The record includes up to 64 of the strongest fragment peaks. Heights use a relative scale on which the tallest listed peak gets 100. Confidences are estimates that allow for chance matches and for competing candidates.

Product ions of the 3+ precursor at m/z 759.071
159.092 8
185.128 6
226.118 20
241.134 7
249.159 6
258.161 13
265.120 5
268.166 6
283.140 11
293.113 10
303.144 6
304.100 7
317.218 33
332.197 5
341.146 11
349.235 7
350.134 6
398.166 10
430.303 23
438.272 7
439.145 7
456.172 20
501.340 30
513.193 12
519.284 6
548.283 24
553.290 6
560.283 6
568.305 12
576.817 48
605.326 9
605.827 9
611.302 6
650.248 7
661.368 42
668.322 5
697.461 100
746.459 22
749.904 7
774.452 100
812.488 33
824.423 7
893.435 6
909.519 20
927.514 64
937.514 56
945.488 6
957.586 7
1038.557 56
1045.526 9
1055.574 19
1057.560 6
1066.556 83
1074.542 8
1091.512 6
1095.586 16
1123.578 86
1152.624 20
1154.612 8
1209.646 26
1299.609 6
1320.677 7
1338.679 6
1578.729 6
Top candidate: YRVELLYEGPQDDPVALGIK - near certain
Modifications: none | Chemical formula: C104H163N25O32 | Bond coverage: 13 of 19 | Residues the ladder does not order: Y1-E4, P14-V15, G18-K20
Annotation:
185.128  int(AL)
226.118  int(PQ)
265.120  int(YE-CO)
268.166  int(PVA)
283.140  int(GPQ)
293.113  int(YE)
303.144  b2-NH3
317.218  y3
341.146  int(PQD)
349.235  y7++
350.134  int(YEG)
398.166  int(GPQD)
430.303  y4
438.272  int(PVALG)
456.172  int(PQDD)
501.340  y5
519.284  y10-H2O++
548.283  b4
553.290  b9-H2O++
568.305  y11-NH3++
576.817  y11++
605.326  y12++
605.827  y12++ 13C
661.368  b5
697.461  y7
746.459  a6
774.452  b6
812.488  y8
909.519  a7
927.514  y9
937.514  b7
1038.557  a8
1055.574  y10
1066.556  b8
1095.586  a9
1123.578  b9
1152.624  y11
1209.646  y12
1320.677  y13-H2O
1338.679  y13
1578.729  b13

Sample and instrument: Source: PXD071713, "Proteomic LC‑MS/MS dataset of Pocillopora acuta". The sample was prepared from Pocillopora acuta. Conditions of this sample: material: whole larvae (pool of 10); time: stage 4 settler. Proteins were cut into peptides with trypsin. The spectra come from Q Exactive HF, and fragmentation was by HCD.